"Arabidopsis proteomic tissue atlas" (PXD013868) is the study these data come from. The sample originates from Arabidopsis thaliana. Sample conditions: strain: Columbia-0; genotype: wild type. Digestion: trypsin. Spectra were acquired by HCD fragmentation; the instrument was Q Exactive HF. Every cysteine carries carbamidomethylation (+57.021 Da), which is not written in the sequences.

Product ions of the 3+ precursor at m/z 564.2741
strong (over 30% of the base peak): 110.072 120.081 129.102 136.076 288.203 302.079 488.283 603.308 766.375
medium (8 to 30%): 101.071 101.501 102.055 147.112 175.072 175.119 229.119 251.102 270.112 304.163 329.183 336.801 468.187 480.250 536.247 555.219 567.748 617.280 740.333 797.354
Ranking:
* DSQHSELKYDAELR, confident, 99%
Modifications: none
Calculated monoisotopic mass: 1689.7958 Da
Mass error: +2.7 ppm
Cleavages seen: 8 of 13
Order not fixed by the main ion series: D1-H4, E6-L7, A11-E12
Labelled peaks: 101.071 imm(Q), 102.055 imm(E), 110.072 imm(H), 136.076 imm(Y), 175.072 a2, 175.119 y1, 288.203 y2, 468.187 b4, 488.283 y4, 536.247 b9-NH3++, 555.219 b5, 603.308 y5, 766.375 y6, 797.354 b7